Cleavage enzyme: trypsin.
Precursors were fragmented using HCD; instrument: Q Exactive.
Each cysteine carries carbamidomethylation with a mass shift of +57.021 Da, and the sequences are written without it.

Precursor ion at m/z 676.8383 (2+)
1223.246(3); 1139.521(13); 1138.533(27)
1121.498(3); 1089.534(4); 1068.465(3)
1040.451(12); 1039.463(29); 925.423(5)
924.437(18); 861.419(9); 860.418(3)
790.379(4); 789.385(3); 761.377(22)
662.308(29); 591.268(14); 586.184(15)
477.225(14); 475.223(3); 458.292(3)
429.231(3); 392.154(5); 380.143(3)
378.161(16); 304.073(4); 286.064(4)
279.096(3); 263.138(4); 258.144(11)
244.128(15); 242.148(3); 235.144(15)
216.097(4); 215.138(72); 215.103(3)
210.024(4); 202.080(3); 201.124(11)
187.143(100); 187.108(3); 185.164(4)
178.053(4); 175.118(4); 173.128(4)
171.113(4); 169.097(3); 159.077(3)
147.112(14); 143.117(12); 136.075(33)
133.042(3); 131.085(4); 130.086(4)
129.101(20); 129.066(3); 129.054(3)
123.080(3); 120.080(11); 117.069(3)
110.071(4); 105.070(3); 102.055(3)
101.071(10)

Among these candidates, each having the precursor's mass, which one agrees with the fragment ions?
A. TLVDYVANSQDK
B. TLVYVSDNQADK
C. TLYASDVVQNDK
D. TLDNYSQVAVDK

Chosen: A (TLVDYVANSQDK).

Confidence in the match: near certain
Assignments: 147.11 is y1, 477.23 is y4, 591.27 is y5, 662.31 is y6, 761.38 is y7, 924.44 is y8, 1039.46 is y9, 1138.53 is y10, 215.14 is b2, 429.23 is b4, 129.10 is y1-H2O, 130.09 is y1-NH3, 244.13 is y2-H2O, 1121.50 is y10-NH3, 187.14 is a2, 143.12 is internal-VA-CO, 171.11 is internal-VA, 187.11 is internal-VD-CO, 202.08 is internal-NS, 215.10 is internal-VD, 216.10 is internal-SQ, 235.14 is internal-YV-CO, 263.14 is internal-YV, 279.10 is internal-DY, 378.16 is internal-VDY, 101.07 is immonium Q, 136.08 is immonium Y